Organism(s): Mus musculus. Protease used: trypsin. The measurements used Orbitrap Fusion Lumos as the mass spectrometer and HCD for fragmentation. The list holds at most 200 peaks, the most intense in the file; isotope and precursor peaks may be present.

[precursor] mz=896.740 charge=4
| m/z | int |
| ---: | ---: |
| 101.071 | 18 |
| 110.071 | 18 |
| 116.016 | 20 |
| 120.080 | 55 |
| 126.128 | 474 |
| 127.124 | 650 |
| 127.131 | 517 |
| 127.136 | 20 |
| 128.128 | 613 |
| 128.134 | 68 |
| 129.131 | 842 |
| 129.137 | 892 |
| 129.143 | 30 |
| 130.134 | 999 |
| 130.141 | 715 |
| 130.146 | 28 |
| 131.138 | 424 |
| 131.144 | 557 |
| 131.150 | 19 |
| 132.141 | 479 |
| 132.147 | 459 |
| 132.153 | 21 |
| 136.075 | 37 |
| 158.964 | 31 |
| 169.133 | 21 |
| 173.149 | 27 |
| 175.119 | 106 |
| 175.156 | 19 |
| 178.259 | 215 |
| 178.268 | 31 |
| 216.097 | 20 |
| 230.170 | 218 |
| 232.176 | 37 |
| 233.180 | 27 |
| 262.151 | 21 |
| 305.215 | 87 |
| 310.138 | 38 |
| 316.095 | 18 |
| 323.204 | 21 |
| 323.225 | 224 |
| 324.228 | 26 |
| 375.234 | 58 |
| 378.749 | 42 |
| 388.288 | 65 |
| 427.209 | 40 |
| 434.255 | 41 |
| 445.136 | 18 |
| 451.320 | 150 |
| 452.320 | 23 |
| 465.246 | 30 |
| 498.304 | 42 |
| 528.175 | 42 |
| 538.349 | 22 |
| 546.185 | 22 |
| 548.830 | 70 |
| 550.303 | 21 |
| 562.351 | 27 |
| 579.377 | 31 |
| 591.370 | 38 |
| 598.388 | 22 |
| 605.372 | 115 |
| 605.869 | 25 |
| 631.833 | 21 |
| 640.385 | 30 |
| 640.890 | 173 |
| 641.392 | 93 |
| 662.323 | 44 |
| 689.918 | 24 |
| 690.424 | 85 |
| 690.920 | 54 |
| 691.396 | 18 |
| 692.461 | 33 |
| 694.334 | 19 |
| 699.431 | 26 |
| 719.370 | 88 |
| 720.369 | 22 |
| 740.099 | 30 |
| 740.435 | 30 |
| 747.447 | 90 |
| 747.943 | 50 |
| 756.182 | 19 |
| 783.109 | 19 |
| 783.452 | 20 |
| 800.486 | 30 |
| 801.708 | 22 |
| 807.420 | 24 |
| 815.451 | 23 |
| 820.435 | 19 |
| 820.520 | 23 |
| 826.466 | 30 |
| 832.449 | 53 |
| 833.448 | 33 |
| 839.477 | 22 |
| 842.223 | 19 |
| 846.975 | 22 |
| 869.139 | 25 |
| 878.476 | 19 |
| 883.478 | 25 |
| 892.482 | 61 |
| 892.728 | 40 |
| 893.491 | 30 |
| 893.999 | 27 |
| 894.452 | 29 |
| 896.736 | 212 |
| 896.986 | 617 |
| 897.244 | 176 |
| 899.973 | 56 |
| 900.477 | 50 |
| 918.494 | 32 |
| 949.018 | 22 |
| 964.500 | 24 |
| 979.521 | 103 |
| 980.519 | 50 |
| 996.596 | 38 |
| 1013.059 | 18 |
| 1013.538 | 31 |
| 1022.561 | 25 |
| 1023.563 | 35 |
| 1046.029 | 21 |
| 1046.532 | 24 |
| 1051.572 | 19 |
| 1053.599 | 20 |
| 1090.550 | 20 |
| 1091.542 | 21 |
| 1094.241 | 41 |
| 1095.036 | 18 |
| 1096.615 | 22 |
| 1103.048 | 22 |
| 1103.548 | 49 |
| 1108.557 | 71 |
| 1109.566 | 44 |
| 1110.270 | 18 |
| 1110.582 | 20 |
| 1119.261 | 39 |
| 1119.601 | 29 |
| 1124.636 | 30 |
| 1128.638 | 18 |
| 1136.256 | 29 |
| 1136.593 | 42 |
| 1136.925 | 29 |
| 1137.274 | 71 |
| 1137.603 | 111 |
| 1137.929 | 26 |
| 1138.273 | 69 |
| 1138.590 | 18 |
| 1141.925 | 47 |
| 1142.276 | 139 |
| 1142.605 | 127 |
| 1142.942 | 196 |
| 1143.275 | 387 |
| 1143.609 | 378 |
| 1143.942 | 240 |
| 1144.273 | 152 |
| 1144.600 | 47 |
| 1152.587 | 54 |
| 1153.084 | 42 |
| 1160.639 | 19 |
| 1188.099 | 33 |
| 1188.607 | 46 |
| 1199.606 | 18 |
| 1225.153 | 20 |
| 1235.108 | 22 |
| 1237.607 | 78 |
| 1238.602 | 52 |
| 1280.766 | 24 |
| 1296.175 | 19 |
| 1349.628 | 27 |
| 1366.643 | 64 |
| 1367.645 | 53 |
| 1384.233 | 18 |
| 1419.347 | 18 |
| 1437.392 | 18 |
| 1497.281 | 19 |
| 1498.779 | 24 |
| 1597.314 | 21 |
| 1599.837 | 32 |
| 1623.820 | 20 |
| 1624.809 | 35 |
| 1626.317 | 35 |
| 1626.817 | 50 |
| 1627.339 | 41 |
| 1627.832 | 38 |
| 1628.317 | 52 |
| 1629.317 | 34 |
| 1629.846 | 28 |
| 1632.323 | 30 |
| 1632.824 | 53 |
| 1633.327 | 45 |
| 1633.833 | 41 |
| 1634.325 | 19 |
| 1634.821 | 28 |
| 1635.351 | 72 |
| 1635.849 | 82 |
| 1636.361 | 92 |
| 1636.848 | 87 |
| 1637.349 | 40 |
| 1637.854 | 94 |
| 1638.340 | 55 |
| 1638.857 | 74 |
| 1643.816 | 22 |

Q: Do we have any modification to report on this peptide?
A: Yes. Mods: a TMTpro tag on the N-terminus, a TMTpro tag on K2 and a TMTpro tag on K11.

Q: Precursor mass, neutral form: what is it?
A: Using (m/z − 1.00728) × 4, the mass is 3582.931 Da.

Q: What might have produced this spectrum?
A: [+304.2071]-EK[+304.2071]ETLAVNYEK[+304.2071]EEEFLTNELSR (0.99)

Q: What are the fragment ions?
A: 130.13 reporter, 129.14 reporter, 129.13 reporter, 130.14 reporter, 127.12 reporter, 896.99 precursor⁴⁺+i, 128.13 reporter, 131.14 reporter, 127.13 reporter, 132.14 reporter, 126.13 reporter, 132.15 reporter, 131.14 reporter, 896.74 precursor⁴⁺, 897.24 precursor⁴⁺+2i, 640.89 b6²⁺, 605.37 b5²⁺, 1137.60 b21³⁺+i, 175.12 y1, 979.52 y8, 641.39 b6²⁺+i, 747.45 b8²⁺, 719.37 y6, 305.22 whole tag, 690.42 b7²⁺, 1237.61 y10, 1137.27 b21³⁺, 1108.56 y9, 548.83 b4²⁺, 1138.27 b21³⁺+3i, 128.13 reporter, 1366.64 y11, 892.48 precursor-NH3⁴⁺, 375.23 y3, 899.97 y12²⁺, 120.08 imm. F, 1152.59 y16²⁺, 690.92 b7²⁺+i, 832.45 y7, 1367.65 y11+i, 1238.60 y10+i, 747.94 b8²⁺+i, 900.48 y12²⁺+i, 980.52 y8+i, 1103.55 y15²⁺+i, 1188.61 y17²⁺+i, 1109.57 y9+i, 498.30 b3²⁺, 1153.08 y16²⁺+i, 434.26 b1, 892.73 precursor-NH3⁴⁺+i, 136.08 imm. Y, 1188.10 y17²⁺, 833.45 y7+i, 740.44 b11³⁺+i, 129.14 reporter, 740.10 b11³⁺, 130.15 reporter, 1349.63 y11-NH3, 1137.93 b21³⁺+2i, 605.87 b5²⁺+i, 869.14 b14³⁺, 1280.77 b6, 964.50 y13²⁺, 1046.53 y14²⁺+i, 720.37 y6+i, 1103.05 y15²⁺, 1091.54 y9-NH3, 262.15 y2, 132.15 reporter, 1046.03 y14²⁺, 127.14 reporter, 1090.55 y9-H2O, 820.44 internal EK[+304.2071]EE, 131.15 reporter, 783.11 b12³⁺, 691.40 internal EK[+304.2071]E

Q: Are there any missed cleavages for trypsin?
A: Uncut after K2 and K11; total 2.

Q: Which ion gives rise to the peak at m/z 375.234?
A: You are looking at y3 at m/z 375.234, which corresponds to the last 3 residues (LSR), charge 1+.